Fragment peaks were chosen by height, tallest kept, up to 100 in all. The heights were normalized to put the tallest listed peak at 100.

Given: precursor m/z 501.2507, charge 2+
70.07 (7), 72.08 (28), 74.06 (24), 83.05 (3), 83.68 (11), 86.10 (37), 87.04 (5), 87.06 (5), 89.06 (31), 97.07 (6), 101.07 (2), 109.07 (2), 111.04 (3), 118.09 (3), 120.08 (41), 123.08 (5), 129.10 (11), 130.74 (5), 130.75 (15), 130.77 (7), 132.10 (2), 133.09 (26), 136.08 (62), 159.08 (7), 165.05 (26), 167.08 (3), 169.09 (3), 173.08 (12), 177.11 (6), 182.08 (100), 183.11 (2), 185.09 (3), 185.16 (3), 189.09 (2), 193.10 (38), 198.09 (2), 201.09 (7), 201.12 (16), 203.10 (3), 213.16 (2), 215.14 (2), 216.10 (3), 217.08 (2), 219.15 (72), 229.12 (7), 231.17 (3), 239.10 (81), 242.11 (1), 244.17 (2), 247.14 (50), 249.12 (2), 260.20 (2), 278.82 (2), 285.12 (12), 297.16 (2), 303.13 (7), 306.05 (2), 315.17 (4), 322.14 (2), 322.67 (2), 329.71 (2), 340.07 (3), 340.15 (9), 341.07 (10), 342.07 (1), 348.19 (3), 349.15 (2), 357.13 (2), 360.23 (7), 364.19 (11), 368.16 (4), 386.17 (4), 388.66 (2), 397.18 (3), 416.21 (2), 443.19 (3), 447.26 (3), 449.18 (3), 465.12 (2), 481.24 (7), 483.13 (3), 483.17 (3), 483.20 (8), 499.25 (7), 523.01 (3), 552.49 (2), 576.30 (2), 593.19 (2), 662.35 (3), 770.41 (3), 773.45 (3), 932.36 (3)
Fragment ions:
- 72.08: V immonium
- 74.06: T immonium
- 86.10: L/I immonium
- 87.06: N immonium
- 120.08: F immonium
- 136.08: Y immonium
- 159.08: internal TG
- 182.08: y1
- 183.11: internal IS-H2O
- 185.09: internal TT-H2O
- 185.16: internal VI-CO
- 198.09: internal NT-H2O
- 201.12: internal IS
- 203.10: internal TT
- 213.16: internal VI
- 216.10: internal NT
- 219.15: a2
- 239.10: y2
- 247.14: b2
- 285.12: internal SNT-H2O
- 297.16: internal ISN-H2O
- 303.13: internal SNT
- 315.17: internal ISN
- 322.14: y3-H2O
- 340.15: y3
- 360.23: b3
- 416.21: internal ISNT
- 447.26: b4
- 662.35: b6
Match: FVISNTTGY
Probability correct: 0.99
Other candidates: nothing close
Calculated mass: 1000.4866 Da | Matched intensity: 62% | Cleavages seen: 6 of 8 | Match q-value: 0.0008 | Protein match: Protein farnesyltransferase/geranylgeranyltransferase type-1 subunit alpha (FNTA, P49354) | Protein positions: 242-250 | Species: Homo sapiens

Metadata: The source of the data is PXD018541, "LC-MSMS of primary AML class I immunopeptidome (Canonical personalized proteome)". The material is from Homo sapiens. The study sought tumor-specific antigens for an anti-leukemia vaccine by deep profiling of MHC class I-presented peptides from primary acute myeloid leukemia samples of 19 patients. Immunopeptidomes were searched against personalized canonical proteomes derived from each patient's RNA sequencing. One patient sample was expanded as a xenograft tumor in immunodeficient mice. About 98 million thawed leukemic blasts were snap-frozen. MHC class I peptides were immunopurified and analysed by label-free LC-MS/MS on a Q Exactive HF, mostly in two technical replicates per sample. Conditions of this sample: material: leukemic blasts; clinical group: acute myeloid leukemia; extract: MHC class I peptides. The spectra come from peptides that were not subjected to protease digestion. Note that the instrument was Q Exactive HF.